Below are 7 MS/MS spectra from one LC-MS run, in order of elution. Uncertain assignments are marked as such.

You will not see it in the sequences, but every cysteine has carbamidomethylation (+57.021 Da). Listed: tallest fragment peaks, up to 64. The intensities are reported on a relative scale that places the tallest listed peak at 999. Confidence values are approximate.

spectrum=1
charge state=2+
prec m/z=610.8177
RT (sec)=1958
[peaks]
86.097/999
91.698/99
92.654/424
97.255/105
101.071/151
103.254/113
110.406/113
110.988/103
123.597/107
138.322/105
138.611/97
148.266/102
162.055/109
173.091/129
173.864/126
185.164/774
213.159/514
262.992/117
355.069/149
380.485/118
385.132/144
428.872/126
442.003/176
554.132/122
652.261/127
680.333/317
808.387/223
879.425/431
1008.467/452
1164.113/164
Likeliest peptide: IVEAQQETFR (prob. 90%)
Error: +0.9 ppm | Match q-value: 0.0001
Peak labels:
680.333  y5
808.387  y6 +Q
879.425  y7 +A
1008.467  y8 +E
213.159  b2 +IV
185.164  a2
86.097  Imm-L/I
101.071  Imm-Q

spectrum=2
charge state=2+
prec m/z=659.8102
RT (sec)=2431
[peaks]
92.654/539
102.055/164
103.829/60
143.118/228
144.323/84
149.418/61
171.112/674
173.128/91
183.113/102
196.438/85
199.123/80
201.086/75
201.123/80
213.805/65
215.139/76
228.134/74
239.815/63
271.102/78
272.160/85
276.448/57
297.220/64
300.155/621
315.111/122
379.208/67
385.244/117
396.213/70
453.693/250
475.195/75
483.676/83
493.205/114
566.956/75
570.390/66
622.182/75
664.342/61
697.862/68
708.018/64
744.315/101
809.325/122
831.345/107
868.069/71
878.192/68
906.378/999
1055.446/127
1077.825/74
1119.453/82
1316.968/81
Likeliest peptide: VAEIPGCVEGCK (prob. 90%)
Error: +0.1 ppm | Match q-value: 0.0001
Peak labels:
493.205  y4
809.325  y7 +GCV
906.378  y8 +P
453.693  y8 2+
171.112  b2 +VA
300.155  b3 +E
475.195  y4-H2O
143.118  a2
272.160  a3
201.086  AE internal
315.111  PGC internal
102.055  Imm-E
Further peaks fit a co-eluting peptide: ISSGGSSMSM[Oxidation]FGR [z=2] - b2 201.123, y3 379.208, y6 744.315, y7 831.345, y11 1119.453

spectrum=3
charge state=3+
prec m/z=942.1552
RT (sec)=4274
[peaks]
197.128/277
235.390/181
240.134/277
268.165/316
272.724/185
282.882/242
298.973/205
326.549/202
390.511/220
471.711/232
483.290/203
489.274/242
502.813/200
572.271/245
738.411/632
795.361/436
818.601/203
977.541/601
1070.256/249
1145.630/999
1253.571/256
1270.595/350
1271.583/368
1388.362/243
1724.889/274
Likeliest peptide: EPSSGQNIEVTQPVAAAPAPAAPSAPAAPK (prob. 60%)
Peak labels:
483.290  y5
738.411  y8 +PSA
977.541  y11 +PAA
489.274  y11 2+
1145.630  y13 +PA
1270.595  b12
795.361  b8-H2O
1253.571  b12-NH3
197.128  PV internal
240.134  AAP internal
268.165  PVA internal

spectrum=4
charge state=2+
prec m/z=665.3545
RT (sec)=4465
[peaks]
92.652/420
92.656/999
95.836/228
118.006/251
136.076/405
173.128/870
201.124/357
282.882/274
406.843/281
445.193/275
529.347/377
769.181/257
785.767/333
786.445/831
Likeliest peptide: TVDEVAADIQLR (prob. 90%)
Error: +0.6 ppm | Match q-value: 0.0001
Peak labels:
529.347  y4
786.445  y7 +AAD
201.124  b2 +TV
445.193  b4 +DE
173.128  a2

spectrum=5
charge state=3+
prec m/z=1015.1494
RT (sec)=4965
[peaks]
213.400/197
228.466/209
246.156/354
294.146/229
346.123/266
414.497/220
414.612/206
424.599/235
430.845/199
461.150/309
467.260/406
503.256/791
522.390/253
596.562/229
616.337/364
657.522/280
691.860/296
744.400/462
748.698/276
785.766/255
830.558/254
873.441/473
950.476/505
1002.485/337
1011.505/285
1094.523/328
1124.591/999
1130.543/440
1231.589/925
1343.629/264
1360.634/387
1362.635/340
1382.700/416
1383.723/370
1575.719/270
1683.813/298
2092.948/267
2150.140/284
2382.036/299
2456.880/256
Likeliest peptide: KEPQIQSEAISEEDVETQEEQIEQAR (prob. 90%)
Error: -0.1 ppm | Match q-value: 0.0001
Peak labels:
246.156  y2 +AR
503.256  y4 +EQ
616.337  y5 +I
744.400  y6 +Q
873.441  y7 +E
1002.485  y8 +E
1130.543  y9 +Q
1231.589  y10 +T
1360.634  y11 +E
1011.505  b9
1124.591  b10 +I
1683.813  b15
346.123  SEE internal
461.150  SEED internal
467.260  PQIQ internal

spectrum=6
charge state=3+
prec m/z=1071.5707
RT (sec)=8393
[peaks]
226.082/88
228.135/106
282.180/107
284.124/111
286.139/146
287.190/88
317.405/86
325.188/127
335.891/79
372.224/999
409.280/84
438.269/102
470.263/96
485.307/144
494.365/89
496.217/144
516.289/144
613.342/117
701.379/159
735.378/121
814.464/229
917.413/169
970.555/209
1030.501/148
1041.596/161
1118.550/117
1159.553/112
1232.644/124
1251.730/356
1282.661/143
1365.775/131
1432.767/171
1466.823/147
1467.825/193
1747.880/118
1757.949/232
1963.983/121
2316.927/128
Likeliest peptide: INGAEIHIGNSLQDNGITNPLAGVISEIPAGK (prob. 90%)
Error: +2.0 ppm | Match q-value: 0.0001
Peak labels:
372.224  y4
485.307  y5 +I
701.379  y7 +SE
814.464  y8 +I
970.555  y10 +GV
1041.596  y11 +A
1251.730  y13 +PL
1365.775  y14 +N
1466.823  y15 +T
228.135  b2 +IN
735.378  b7
282.180  PLA internal
325.188  NPL internal
438.269  PLAGV internal
1467.825  y15 isotope

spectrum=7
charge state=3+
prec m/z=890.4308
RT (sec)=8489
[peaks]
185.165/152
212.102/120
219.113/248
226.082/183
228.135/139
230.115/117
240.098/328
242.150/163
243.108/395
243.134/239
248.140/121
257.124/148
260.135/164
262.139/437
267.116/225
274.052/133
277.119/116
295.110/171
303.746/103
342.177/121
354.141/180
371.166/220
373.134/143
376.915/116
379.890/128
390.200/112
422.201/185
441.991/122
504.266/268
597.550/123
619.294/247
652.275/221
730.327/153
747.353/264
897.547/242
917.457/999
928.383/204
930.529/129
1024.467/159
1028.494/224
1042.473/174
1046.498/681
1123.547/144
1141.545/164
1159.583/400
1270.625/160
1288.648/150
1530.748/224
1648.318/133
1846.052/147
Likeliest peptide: YMTQQFELVNQQLEGIQDEIDK (prob. 90%)
Error: +0.6 ppm | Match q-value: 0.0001
Peak labels:
262.139  y2 +DK
504.266  y4 +EI
619.294  y5 +D
747.353  y6 +Q
917.457  y8 +GI
1046.498  y9 +E
1159.583  y10 +L
295.110  b2 +YM
652.275  b5 +TQQ
928.383  b7 +FE
730.327  y6-NH3
1028.494  y9-H2O
1270.625  y11-NH3
267.116  a2
212.102  TQ-H2O internal
230.115  TQ internal
242.150  QL internal
243.108  NQ internal
243.134  EL internal
257.124  QQ internal
277.119  FE internal
342.177  VNQ internal
371.166  NQQ internal
373.134  QDE internal
390.200  FEL internal

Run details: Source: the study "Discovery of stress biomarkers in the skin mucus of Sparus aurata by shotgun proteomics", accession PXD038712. The sample originates from Sparus aurata. The sample: material: skin mucus; treatment: hypoxia. Proteolysis: trypsin. MS/MS acquired on Q Exactive.